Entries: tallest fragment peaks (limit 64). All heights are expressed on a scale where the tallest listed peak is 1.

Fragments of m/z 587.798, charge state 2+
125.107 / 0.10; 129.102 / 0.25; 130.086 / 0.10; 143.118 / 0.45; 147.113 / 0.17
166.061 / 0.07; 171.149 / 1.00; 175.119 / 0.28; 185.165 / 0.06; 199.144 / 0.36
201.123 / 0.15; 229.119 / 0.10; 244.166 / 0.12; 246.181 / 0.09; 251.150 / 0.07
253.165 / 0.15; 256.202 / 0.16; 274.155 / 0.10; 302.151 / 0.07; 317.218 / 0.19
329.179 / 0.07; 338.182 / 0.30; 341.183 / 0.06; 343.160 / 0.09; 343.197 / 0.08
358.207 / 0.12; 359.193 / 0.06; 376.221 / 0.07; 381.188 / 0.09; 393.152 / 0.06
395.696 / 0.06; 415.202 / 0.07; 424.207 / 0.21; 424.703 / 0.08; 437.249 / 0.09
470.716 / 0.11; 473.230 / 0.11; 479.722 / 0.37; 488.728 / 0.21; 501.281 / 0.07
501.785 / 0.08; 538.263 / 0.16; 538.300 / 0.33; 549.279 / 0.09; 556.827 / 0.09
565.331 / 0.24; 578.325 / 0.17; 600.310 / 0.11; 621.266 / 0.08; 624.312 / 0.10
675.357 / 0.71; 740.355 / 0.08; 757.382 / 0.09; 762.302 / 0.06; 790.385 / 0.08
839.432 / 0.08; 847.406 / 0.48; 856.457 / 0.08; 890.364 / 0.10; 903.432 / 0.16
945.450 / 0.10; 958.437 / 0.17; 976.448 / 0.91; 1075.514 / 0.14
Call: VVEGN(deam)HTVYR
Estimated probability: 99%
Order taken from the database: none
Identified fragments:
125.107 / 0.10 ?; 129.102 / 0.25 ?; 130.086 / 0.10 ?; 143.118 / 0.45 ?; 147.113 / 0.17 ?
166.061 / 0.07 ?; 171.149 / 1.00 a2; 175.119 / 0.28 y1; 185.165 / 0.06 ?; 199.144 / 0.36 b2
201.123 / 0.15 internal-TV; 229.119 / 0.10 internal-VE; 244.166 / 0.12 ?; 246.181 / 0.09 ?; 251.150 / 0.07 ?
253.165 / 0.15 ?; 256.202 / 0.16 ?; 274.155 / 0.10 ?; 302.151 / 0.07 ?; 317.218 / 0.19 ?
329.179 / 0.07 y5-H2O²⁺; 338.182 / 0.30 y2; 341.183 / 0.06 ?; 343.160 / 0.09 ?; 343.197 / 0.08 ?
358.207 / 0.12 ?; 359.193 / 0.06 ?; 376.221 / 0.07 ?; 381.188 / 0.09 ?; 393.152 / 0.06 ?
395.696 / 0.06 y6²⁺; 415.202 / 0.07 y7-H2O²⁺; 424.207 / 0.21 y7²⁺; 424.703 / 0.08 ?; 437.249 / 0.09 y3
470.716 / 0.11 ?; 473.230 / 0.11 ?; 479.722 / 0.37 y8-H2O²⁺; 488.728 / 0.21 y8²⁺; 501.281 / 0.07 ?
501.785 / 0.08 ?; 538.263 / 0.16 y9²⁺; 538.300 / 0.33 y4; 549.279 / 0.09 ?; 556.827 / 0.09 ?
565.331 / 0.24 ?; 578.325 / 0.17 ?; 600.310 / 0.11 ?; 621.266 / 0.08 ?; 624.312 / 0.10 ?
675.357 / 0.71 y5; 740.355 / 0.08 ?; 757.382 / 0.09 ?; 762.302 / 0.06 ?; 790.385 / 0.08 y6
839.432 / 0.08 ?; 847.406 / 0.48 y7; 856.457 / 0.08 ?; 890.364 / 0.10 ?; 903.432 / 0.16 ?
945.450 / 0.10 ?; 958.437 / 0.17 y8-H2O; 976.448 / 0.91 y8; 1075.514 / 0.14 y9

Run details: The sample was taken from Homo sapiens. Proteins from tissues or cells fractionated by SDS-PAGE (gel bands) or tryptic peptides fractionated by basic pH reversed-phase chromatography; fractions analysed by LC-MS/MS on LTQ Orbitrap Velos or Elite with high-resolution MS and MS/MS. Sample conditions: clinical group: histologically normal; time: adult; material: CD4+ T cells; extract: basic reversed-phase peptide fractionation; method: basic reversed-phase fractionation, LTQ Orbitrap Elite; fraction: 22. The protease here was trypsin. Fragmentation | HCD.